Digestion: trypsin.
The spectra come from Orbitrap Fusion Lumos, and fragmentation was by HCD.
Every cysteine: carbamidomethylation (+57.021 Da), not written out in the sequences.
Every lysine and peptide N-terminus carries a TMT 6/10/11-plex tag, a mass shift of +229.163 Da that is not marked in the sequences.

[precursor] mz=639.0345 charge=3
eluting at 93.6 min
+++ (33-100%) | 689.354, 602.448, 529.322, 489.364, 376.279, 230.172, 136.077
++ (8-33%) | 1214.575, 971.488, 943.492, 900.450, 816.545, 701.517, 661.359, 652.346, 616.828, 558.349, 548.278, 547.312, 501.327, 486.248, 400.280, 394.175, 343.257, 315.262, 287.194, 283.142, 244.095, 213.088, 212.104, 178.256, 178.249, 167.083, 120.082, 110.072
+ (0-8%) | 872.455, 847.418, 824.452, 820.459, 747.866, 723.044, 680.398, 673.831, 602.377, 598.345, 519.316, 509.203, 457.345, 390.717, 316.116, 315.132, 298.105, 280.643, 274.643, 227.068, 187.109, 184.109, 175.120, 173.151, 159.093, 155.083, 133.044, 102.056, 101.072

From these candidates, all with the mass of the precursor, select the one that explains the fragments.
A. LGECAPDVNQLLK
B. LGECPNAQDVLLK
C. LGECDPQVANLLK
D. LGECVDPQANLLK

B, that is, LGECPNAQDVLLK.

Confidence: 0.99
Assignments: 376.28 y1 +K, 489.36 y2 +L, 602.45 y3 +L, 701.52 y4 +V, 816.55 y5 +D, 343.26 b1 +L, 400.28 b2 +G, 529.32 b3 +E, 689.35 b4 +C, 900.45 b6 +PN, 971.49 b7 +A, 1214.58 b9 +QD, 315.26 a1, 501.33 a3, 661.36 a4, 872.46 a6, 943.49 a7, 184.11 int PN-CO, 212.10 int PN, 244.10 int QD, 283.14 int PNA, 315.13 int AQD, 101.07 Imm-Q, 102.06 Imm-E, 133.04 Imm-C(cam), 230.17 tag ion